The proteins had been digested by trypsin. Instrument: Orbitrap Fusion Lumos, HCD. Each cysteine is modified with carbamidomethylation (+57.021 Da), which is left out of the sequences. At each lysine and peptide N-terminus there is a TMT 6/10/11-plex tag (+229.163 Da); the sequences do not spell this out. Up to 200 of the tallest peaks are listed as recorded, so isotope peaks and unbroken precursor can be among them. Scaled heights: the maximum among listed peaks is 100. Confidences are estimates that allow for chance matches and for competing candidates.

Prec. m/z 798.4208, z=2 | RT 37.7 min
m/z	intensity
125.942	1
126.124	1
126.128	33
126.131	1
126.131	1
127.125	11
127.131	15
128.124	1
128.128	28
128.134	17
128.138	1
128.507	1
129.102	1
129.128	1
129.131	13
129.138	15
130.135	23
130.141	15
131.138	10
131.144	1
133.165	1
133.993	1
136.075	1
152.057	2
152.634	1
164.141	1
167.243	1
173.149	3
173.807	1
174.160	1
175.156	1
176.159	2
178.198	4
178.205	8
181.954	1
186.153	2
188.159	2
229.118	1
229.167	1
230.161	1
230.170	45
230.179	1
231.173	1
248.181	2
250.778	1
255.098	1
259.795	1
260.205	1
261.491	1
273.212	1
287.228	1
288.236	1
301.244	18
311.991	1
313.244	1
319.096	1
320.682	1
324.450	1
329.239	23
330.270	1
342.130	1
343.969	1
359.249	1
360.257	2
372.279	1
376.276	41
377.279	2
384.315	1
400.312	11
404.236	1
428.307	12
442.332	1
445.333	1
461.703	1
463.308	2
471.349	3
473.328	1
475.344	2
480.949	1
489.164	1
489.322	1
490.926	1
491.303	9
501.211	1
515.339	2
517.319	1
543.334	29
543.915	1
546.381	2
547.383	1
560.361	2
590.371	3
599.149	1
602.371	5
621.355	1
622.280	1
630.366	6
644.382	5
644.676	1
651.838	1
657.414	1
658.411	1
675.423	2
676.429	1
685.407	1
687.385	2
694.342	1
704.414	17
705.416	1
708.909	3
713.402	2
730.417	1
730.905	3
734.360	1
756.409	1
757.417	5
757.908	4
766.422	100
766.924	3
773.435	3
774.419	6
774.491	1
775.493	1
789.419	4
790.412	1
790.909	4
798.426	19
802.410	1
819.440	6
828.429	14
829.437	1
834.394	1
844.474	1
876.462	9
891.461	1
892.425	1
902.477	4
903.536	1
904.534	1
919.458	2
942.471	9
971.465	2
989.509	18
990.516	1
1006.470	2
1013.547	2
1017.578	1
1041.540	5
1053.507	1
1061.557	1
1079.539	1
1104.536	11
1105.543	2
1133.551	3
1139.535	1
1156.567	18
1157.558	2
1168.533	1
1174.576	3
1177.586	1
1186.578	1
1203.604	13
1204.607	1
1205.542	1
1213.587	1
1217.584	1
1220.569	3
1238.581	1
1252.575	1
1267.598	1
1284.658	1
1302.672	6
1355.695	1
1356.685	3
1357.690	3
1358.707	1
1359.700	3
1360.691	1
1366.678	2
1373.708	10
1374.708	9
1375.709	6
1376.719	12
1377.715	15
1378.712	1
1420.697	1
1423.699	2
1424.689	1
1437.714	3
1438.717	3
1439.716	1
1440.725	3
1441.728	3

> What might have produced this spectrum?
VVDSM(+15.99)DNVDK
Est. probability: 99%

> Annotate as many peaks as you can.
126.124 -> reporter ion; 126.128 -> reporter ion; 126.131 -> reporter ion; 126.131 -> reporter ion; 127.125 -> reporter ion; 127.131 -> reporter ion; 128.124 -> reporter ion; 128.128 -> reporter ion; 128.134 -> reporter ion; 128.138 -> reporter ion; 129.128 -> reporter ion; 129.131 -> reporter ion; 129.138 -> reporter ion; 130.135 -> reporter ion; 130.141 -> reporter ion; 131.138 -> reporter ion; 131.144 -> reporter ion; 230.170 -> tag ion; 231.173 -> tag ion M+1; 301.244 -> a1; 329.239 -> b1; 359.249 -> y1-NH3; 376.276 -> y1; 377.279 -> y1 M+1; 400.312 -> a2; 428.307 -> b2; 491.303 -> y2; 515.339 -> a3; 543.334 -> b3; 590.371 -> y3; 602.371 -> a4; 630.366 -> b4; 687.385 -> y4-NH3; 704.414 -> y4; 705.416 -> y4 M+1; 713.402 -> b5-CH4SO; 766.422 -> p-CH4SO 2+; 766.924 -> p-CH4SO 2+ M+1; 789.419 -> p-H2O 2+; 798.426 -> p 2+; 802.410 -> y5-NH3; 819.440 -> y5; 828.429 -> b6-CH4SO; 829.437 -> b6-CH4SO M+1; 892.425 -> b6; 902.477 -> y6-CH4SO; 942.471 -> b7-CH4SO; 989.509 -> y7-CH4SO; 990.516 -> y7-CH4SO M+1; 1006.470 -> b7; 1041.540 -> b8-CH4SO; 1053.507 -> y7; 1104.536 -> y8-CH4SO; 1105.543 -> y8-CH4SO M+1; 1156.567 -> b9-CH4SO; 1168.533 -> y8; 1203.604 -> y9-CH4SO; 1204.607 -> y9-CH4SO M+1; 1220.569 -> b9; 1267.598 -> y9
Apparently also in the isolation window: SSLSGEEVDSK/2 at m/z 798.43, with 404.236 -> b2; 463.308 -> y2; 517.319 -> b3; 790.412 -> b6; 919.458 -> b7; 1079.539 -> y8; 1133.551 -> b9